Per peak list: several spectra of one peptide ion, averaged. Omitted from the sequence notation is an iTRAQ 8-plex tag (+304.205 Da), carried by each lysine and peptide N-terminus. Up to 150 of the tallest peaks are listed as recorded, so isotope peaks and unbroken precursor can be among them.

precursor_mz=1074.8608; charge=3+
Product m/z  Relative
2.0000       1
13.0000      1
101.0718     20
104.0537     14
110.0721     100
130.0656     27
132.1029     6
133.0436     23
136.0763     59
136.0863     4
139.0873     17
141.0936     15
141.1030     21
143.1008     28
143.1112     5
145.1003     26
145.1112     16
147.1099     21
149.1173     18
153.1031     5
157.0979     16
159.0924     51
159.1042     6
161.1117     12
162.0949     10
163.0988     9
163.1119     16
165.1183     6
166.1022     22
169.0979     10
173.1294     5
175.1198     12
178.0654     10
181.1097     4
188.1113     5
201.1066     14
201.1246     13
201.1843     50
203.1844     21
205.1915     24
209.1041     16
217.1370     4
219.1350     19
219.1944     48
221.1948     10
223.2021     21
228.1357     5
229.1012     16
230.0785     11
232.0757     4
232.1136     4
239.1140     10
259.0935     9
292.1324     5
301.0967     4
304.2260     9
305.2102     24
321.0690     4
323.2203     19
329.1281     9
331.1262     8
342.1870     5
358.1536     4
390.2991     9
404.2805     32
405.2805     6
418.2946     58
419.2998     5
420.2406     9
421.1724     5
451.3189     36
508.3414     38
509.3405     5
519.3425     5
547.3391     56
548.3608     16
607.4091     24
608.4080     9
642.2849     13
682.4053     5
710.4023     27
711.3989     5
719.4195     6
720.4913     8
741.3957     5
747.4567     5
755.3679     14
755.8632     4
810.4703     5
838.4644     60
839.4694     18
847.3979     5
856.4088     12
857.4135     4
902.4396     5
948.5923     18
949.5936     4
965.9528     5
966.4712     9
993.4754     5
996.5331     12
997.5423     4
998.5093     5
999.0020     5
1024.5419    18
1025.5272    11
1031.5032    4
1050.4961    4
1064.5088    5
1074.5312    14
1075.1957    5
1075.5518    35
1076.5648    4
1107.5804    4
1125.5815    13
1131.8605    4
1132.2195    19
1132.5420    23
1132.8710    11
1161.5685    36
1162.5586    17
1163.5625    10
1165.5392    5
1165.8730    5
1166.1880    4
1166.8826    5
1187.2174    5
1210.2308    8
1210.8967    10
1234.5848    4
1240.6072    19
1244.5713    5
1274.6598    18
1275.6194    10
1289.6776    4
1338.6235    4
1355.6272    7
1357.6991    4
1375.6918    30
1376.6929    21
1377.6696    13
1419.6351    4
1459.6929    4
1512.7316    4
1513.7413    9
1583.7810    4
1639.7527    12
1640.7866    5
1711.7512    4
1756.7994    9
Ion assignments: 132.1029 y1 +L, 219.1350 y2 +S, 847.3979 y8, 1161.5685 y11 +GTR, 1274.6598 y12 +I, 1375.6918 y13 +T, 1512.7316 y14 +H, 1583.7810 y15 +A, 1338.6235 y24²⁺, 418.2946 b1 +L, 547.3391 b2 +E, 710.4023 b3 +Y, 838.4644 b4 +Q, 1024.5419 b5 +W, 1125.5815 b6 +T, 1240.6072 b7 +N(deam), 1639.7527 b11, 1031.5032 b15²⁺, 201.1246 y2-H2O, 1357.6991 y13-H2O, 1107.5804 b6-H2O, 965.9528 b14-H2O²⁺, 966.4712 b14-NH3²⁺, 390.2991 a1, 519.3425 a2, 682.4053 a3, 810.4703 a4, 331.1262 int TN(deam)N, 421.1724 int EYQ, 101.0718 imm Q, 104.0537 imm M, 110.0721 imm H, 136.0763 imm Y, 159.0924 imm W, 305.2102 whole tag, 419.2998 b1+i, 711.3989 b3+i, 839.4694 b4+i, 1162.5586 y11+i, 1163.5625 y11+2i, 1376.6929 y13+i
Sequences that fit:
* LEYQWTN(deam)NIGDAHTIGTRPDN(deam)GMLSL - 90%
* LEYQWTNN(deam)IGDAHTIGTRPDN(deam)GMLSL - 5%
Mods: deamidation on N7 and deamidation on N21
Molecular formula: C133[13C]7H216N37[15N]O47S
Theoretical neutral mass: 3221.5606 Da
Intensity explained: 39%
Backbone bonds with an ion: 15 of 25
Source protein: Outer membrane protein A (ompA, P0A910)
Location: 160-185
Protein's organism: Escherichia coli

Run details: Origin (species): Escherichia coli. The spectra were recorded with HCD fragmentation.